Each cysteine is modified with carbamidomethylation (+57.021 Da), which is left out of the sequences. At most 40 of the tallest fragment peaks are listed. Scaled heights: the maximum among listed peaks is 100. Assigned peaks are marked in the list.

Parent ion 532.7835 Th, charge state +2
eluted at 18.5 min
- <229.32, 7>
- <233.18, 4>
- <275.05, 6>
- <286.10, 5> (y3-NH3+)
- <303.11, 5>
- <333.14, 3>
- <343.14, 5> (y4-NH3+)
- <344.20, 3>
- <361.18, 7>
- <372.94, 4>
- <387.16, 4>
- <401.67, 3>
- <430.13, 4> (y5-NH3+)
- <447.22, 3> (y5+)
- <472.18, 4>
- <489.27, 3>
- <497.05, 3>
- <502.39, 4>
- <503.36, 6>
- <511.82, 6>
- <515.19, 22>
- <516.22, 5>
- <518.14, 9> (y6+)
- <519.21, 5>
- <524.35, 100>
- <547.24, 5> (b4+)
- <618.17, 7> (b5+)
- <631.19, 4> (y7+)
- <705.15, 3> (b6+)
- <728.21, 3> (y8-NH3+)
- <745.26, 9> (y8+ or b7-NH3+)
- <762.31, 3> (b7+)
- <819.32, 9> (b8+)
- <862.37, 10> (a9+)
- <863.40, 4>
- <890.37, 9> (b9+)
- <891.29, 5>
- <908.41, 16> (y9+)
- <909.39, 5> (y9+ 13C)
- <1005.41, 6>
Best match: RYNIASGGAR
Reliability: very high
Close rivals: none
PTMs: none
Molecular formula: C44H73N17O14
Precursor error: +0.1 ppm
Matched intensity: 33%
Bonds covered: 8 of 9
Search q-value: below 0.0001
Source protein: Penicillin-binding protein 1A/1B (ponA, P39793)
Stretches of unproven order: Y2-N3

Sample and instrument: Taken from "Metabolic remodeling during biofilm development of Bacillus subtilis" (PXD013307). The sample under study is from Bacillus subtilis subsp. subtilis NCIB 3610 = ATCC 6051 = DSM 10. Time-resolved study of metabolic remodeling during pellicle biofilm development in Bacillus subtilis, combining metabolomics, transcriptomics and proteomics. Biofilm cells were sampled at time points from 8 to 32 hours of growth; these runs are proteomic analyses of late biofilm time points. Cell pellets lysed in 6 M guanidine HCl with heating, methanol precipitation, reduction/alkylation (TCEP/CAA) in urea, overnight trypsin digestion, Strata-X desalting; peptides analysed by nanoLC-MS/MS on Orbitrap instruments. Sample details: strain: NCIB 3610; material: pellicle biofilm cells; time: 28 h. The protease here was trypsin. Fragmented by HCD. Fragment m/z values are accurate only to about 0.5.